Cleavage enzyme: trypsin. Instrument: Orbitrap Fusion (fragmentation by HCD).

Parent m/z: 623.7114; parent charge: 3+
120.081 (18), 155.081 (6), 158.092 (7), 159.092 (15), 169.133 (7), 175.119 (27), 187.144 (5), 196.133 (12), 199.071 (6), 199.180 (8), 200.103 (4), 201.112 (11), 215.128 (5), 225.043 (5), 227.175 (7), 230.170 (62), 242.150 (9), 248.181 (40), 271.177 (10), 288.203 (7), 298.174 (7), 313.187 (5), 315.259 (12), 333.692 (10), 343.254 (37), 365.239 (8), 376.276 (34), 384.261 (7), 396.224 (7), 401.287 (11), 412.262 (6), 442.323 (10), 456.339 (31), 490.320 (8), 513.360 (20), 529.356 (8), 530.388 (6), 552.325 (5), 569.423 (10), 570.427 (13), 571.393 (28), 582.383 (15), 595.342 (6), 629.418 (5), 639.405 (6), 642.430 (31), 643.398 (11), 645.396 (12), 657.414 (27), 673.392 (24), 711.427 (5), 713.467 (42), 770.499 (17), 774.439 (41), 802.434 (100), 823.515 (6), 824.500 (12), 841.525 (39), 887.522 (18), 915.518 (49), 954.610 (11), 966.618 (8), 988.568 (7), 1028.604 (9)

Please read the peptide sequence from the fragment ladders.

The precursor m/z of 623.7114 at charge 3+ translates to a neutral mass of 1868.112 Da.

The y-ion series, read from the C-terminus, with a start of 19.018 (water plus a proton):
y1 175.119: +156.101 = R
y2 288.203: +113.084 = L/I
y3 401.287: +113.084 = L/I
y5 571.393: +170.106 = a gap consistent with A + V, or G + L/I
y6 642.430: +71.037 = A
y7 713.467: +71.037 = A
y8 841.525: +128.058 = Q
y9 954.610: +113.085 = L/I
Beyond the last y ion, up to the whole peptide (MH+): 914.51 = a gap, not read here

Start at 1.007 (a proton) and follow the b series from the N-terminus:
b1 343.254: +342.247 = L/I with the terminal +229.16
b2 456.339: +113.085 = L/I
b3 513.360: +57.021 = G
b4 673.392: +160.032 = C(+57.02)
b5 802.434: +129.042 = E
b6 915.518: +113.084 = L/I
b7 1028.604: +113.086 = L/I

Sequence with mass gaps: [+229.1629]-LLGC[+57.0215]ELLQAA[170.106 Da]LLR. L = Leu or Ile.

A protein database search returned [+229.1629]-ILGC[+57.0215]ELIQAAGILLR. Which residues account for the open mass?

- GI: calculated 170.106, observed 170.106
Its calculated mass is 1868.112 Da, and the precursor gives 1868.112.

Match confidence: confident, 99%
Annotation: 802.434 -> b5, 230.170 -> whole tag, 915.518 -> b6, 713.467 -> y7, 774.439 -> a5, 841.525 -> y8, 343.254 -> b1, 456.339 -> b2, 642.430 -> y6, 571.393 -> y5, 175.119 -> y1, 673.392 -> b4, 513.360 -> b3, 887.522 -> a6, 645.396 -> a4, 315.259 -> a1, 824.500 -> y8-NH3, 401.287 -> y3, 954.610 -> y9, 271.177 -> y2-NH3, 1028.604 -> b7, 242.150 -> internal-IQ, 199.180 -> internal-LI-CO, 227.175 -> internal-LI, 384.261 -> y3-NH3, 288.203 -> y2, 158.092 -> y1-NH3, 313.187 -> internal-IQA, 200.103 -> internal-QA